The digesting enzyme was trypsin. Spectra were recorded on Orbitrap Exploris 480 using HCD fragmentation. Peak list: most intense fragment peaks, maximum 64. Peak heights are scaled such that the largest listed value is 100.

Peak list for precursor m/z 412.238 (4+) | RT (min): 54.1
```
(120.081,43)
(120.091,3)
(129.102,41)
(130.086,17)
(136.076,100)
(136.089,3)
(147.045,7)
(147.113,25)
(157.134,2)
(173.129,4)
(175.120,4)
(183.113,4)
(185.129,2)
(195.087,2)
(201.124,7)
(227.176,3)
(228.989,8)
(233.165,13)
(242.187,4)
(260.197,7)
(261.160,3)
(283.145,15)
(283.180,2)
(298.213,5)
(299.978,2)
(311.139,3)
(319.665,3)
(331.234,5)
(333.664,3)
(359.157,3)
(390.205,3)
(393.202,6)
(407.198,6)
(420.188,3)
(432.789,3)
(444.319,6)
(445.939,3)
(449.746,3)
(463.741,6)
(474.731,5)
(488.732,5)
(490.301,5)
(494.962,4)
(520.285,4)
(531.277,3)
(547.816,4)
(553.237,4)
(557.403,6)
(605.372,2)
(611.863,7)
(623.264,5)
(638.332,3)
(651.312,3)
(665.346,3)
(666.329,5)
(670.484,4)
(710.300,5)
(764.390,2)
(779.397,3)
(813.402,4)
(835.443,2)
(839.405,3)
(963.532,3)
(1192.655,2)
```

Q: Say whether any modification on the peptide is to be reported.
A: Yes, this peptide carries deamidation on N6.

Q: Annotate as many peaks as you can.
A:
147.113 → y1+
260.197 → y2+
331.234 → y3+
444.319 → y4+
557.403 → y5+
670.484 → y6+
432.789 → y8++
490.301 → y9++
547.816 → y10++
611.863 → y11++
445.939 → y12+++
494.962 → y13+++
311.139 → b2+
488.732 → b8++
129.102 → y1-H2O+
130.086 → y1-NH3+
242.187 → y2-H2O+
283.145 → a2+
157.134 → int(LA-CO)
185.129 → int(LA)
195.087 → int(GH)
227.176 → int(LL)
233.165 → int(FL-CO)
261.160 → int(FL)
298.213 → int(LLA)
359.157 → int(KDN(deam))
120.081 → F immonium
136.076 → Y immonium

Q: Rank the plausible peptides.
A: YFLKDN(deam)GHLLLAIK
Reliability: almost certain, 98%

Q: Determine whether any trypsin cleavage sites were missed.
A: The sequence shows 1: after K4.